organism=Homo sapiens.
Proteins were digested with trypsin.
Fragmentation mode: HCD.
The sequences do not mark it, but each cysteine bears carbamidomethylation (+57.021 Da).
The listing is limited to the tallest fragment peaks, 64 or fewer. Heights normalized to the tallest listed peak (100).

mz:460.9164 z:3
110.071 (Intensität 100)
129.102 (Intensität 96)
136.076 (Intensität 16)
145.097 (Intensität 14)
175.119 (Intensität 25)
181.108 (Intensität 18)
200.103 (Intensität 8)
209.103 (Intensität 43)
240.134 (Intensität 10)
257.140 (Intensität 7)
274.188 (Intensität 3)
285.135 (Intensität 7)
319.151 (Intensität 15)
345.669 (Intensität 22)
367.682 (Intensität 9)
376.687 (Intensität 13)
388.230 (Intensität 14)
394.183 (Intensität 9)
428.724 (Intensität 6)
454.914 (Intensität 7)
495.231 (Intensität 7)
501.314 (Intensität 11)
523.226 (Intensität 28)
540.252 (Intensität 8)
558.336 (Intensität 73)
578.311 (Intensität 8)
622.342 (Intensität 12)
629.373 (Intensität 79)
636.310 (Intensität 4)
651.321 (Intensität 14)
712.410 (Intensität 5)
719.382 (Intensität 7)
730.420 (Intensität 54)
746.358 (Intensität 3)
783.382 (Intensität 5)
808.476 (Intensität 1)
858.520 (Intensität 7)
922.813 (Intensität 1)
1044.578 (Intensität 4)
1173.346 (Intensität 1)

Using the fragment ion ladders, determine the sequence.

Given a precursor m/z of 460.9164 and a charge of 3+, the neutral mass equals 1379.727 Da.

The y ions, taken from the C-terminus, build up from water plus a proton (19.018):
y1 175.119: +156.101 = R
y2 274.188: +99.069 = V
y3 388.230: +114.042 = N
y4 501.314: +113.084 = L/I
y5 558.336: +57.022 = G
y6 629.373: +71.037 = A
y7 730.420: +101.047 = T
y8 858.520: +128.100 = K
y10 1044.578: +186.058 = perhaps A + D, or E + G (order unknown)
Gap between the last y ion and the whole peptide (MH+): 336.16 = residues not identified by this step

The b series goes from the N-terminus, and its starting value is a proton (1.007):
b2 209.103: +208.096 = perhaps A + H (order unknown)
b4 394.183: +185.080 = perhaps A + N, or G + Q (order unknown)
b5 523.226: +129.043 = E
b6 651.321: +128.095 = K

Between the cleavages of b 209.103 and y 1044.578, by the precursor mass: 128.06 = Q
Between the cleavages of b 394.183 and y 1044.578, by the precursor mass: 57.02 = G

What the steps support is <208.096>QGEKTAGLNVR; they leave the rest open. Any L could be I.

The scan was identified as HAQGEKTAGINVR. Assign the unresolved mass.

- HA: calculated 208.096, observed 208.096
The peptide's calculated mass is 1379.727 Da.

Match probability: 99%
What each peak is: imm. H (110.07); y1 (175.12); a2 (181.11); internal-AQ (200.10); b2 (209.10); y2 (274.19); b3-18 (319.15); b7-18^2+ (367.68); b7^2+ (376.69); y3 (388.23); b4 (394.18); prec-18^3+ (454.91); a5 (495.23); y4 (501.31); b5 (523.23); y5 (558.34); y11-17^2+ (578.31); y12^2+ (622.34); y6 (629.37); b6 (651.32); y7-18 (712.41); y7 (730.42); y8 (858.52); y10 (1044.58)